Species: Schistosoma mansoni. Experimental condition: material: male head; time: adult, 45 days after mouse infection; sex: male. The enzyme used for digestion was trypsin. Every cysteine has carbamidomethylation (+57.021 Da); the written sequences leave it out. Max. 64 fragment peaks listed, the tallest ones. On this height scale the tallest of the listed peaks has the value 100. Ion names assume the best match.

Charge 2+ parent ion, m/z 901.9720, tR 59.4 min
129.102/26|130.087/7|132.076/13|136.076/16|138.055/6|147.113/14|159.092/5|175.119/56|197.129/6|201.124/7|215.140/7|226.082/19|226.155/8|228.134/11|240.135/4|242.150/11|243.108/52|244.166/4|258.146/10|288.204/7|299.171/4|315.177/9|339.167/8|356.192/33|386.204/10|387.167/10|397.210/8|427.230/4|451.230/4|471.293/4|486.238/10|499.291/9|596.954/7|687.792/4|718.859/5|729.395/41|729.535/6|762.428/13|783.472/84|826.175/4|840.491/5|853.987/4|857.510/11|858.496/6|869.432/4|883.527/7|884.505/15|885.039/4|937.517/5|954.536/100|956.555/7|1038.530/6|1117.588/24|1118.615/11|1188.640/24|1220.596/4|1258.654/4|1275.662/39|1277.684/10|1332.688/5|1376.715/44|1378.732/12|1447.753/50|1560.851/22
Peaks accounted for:
175.119,y1 +R
729.395,y6
954.536,y8 +PK
1188.640,y10 +AY
1275.662,y11 +S
1376.715,y12 +T
1447.753,y13 +A
1560.851,y14 +L
243.108,b2 +NQ
356.192,b3 +L
427.230,b4 +A
937.517,y8-NH3
226.082,b2-NH3
339.167,b3-NH3
201.124,LS internal
226.155,PK internal
242.150,QL internal
136.076,imm Y
First choice: NQLATSAYPKPQELSR - confident, 99%
Mods: none
Calculated monoisotopic mass: 1801.9323 Da
Matched intensity: 54%
Protein: Signal recognition particle subunit SRP68 (G4VPU6)
Protein positions: 386-401
Precursor neutral mass: 1801.929 Da
Order not shown by the fragments: N1-Q2, A7-Y8, P9-K10, P11-S15